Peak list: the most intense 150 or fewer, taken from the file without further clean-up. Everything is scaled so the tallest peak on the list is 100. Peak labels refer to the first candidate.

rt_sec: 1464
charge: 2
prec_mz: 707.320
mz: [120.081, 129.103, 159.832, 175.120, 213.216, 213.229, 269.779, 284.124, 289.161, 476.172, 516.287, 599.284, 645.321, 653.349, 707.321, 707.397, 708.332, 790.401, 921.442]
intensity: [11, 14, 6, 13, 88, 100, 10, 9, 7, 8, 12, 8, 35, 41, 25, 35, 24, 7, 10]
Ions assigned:
175.120 → y(1)
289.161 → y(2)
516.287 → y(4)
653.349 → y(5)
790.401 → y(6)
921.442 → y(7)
599.284 → y(9) 2+
707.321 → parent 2+
120.081 → imm. F
Candidate: TDFEMHHNINR (99%)
Modifications: none; Formula: C59H88N20O19S; Intensity explained: 29%; Bonds covered: 7 of 10; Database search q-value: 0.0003; Protein's organism: Homo sapiens; Residues whose order the peaks leave open: T1-D2, F3-E4, N8-I9

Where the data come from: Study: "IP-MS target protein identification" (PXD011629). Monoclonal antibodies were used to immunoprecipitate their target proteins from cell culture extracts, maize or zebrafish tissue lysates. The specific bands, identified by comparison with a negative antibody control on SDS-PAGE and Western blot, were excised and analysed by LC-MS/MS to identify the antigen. Sample details: material: SDS-PAGE gel band of immunoprecipitate; treatment: immunoprecipitation with monoclonal antibody; extract: antibody pull-down, in-gel digest. The proteins were cleaved with trypsin. Fragmentation method: HCD.